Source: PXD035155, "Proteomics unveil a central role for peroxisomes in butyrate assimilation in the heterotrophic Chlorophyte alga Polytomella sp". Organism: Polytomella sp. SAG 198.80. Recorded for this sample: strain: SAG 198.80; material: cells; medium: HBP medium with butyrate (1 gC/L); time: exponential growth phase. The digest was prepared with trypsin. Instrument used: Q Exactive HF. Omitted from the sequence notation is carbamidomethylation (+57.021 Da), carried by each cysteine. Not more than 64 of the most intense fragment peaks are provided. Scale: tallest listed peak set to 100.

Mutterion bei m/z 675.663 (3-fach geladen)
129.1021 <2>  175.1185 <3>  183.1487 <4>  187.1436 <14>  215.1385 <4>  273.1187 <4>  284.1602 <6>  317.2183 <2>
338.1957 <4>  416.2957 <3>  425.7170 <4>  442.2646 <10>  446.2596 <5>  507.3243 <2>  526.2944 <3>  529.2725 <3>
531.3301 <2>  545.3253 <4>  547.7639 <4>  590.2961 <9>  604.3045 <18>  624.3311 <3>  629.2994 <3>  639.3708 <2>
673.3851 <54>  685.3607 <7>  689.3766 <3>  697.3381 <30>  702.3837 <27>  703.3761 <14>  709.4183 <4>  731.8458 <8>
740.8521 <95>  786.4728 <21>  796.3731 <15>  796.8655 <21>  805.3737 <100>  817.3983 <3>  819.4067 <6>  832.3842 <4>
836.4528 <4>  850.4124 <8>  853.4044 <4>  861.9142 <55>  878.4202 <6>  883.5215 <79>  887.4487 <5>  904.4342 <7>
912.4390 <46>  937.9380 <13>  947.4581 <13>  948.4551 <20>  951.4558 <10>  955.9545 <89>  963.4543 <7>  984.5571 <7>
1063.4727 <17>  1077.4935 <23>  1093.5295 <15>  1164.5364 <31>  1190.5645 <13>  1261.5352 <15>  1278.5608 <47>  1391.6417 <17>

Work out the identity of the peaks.
* 175.1185 = y1
* 187.1436 = a2
* 215.1385 = b2
* 416.2957 = y3
* 531.3301 = y4
* 731.8458 = y12²⁺
* 819.4067 = y6
* 832.3842 = y14²⁺
* 948.4551 = y7
* 1063.4727 = y8
* 1077.4935 = b10
* 1164.5364 = y9
* 1261.5352 = y10-NH3
* 1278.5608 = y10
* 1391.6417 = y11

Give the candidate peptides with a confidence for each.
TIFSNALNTDECQDLKR
Reliability: firm, 99%
Further peaks fit a co-eluting peptide: KSVQM(ox)IM(ox)TSTPIGAVEGLK, charge 3, m/z 674.69; its peaks: y3 317.2183, y4 446.2596, y5 545.3253, b5 590.2961, y7 673.3851, b6 703.3761, y8 786.4728, b7 850.4124, y9 883.5215, b8 951.4558